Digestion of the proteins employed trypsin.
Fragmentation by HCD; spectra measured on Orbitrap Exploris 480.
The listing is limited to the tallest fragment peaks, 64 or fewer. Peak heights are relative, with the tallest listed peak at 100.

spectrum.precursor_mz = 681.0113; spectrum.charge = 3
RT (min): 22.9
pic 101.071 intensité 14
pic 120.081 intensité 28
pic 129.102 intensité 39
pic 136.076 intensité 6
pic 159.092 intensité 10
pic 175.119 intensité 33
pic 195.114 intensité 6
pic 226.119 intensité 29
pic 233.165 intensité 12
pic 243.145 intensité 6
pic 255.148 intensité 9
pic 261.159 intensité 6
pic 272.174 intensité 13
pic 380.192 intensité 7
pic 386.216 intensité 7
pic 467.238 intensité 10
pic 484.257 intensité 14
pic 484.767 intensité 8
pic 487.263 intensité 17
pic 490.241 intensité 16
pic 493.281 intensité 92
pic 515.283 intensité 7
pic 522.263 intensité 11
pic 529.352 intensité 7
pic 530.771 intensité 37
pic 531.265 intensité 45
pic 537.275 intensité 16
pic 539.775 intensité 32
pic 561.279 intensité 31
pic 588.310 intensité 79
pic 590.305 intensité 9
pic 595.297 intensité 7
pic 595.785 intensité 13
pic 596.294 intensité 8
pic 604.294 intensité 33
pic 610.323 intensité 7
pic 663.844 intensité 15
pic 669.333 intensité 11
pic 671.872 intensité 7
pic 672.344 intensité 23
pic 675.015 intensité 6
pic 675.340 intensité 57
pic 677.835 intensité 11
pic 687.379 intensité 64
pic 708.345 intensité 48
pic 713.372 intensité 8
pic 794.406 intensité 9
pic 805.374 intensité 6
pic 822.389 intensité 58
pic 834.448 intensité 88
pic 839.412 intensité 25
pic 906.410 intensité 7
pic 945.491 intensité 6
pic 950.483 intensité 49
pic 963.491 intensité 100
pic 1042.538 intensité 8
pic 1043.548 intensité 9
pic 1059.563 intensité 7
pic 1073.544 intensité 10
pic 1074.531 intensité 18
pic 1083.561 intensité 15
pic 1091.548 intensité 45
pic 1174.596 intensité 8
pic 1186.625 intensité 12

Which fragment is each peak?
101.071 imm. Q, 120.081 imm. F, 175.119 y1, 243.145 int. NK, 255.148 y2-NH3, 272.174 y2, 386.216 y3, 467.238 b8-NH3 2+, 487.263 y4, 490.241 b4, 530.771 b9-H2O 2+, 531.265 b9-NH3 2+, 537.275 y9-H2O 2+, 539.775 b9 2+, 561.279 b5, 588.310 y5, 595.297 b10-H2O 2+, 595.785 b10-NH3 2+, 604.294 b10 2+, 610.323 y10 2+, 675.015 parent-H2O 3+, 675.340 parent-NH3 3+, 677.835 b11 2+, 687.379 y6, 708.345 b6, 822.389 b7, 834.448 y7, 950.483 b8, 963.491 y8, 1073.544 y9-H2O, 1074.531 y9-NH3, 1091.548 y9

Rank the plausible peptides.
RFGEAFNKQEFVTTNPR
Conf.: 90%

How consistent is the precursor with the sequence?
Computed m/z 681.0132, giving -2.8 ppm error.

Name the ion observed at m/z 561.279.
m/z 561.279: b5, the first 5 residues (RFGEA), charge 1+.

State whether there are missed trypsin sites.
2 missed: after R1 and K8.

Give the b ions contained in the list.
b4, b5, b6, b7, b8, b9, b10 and b11.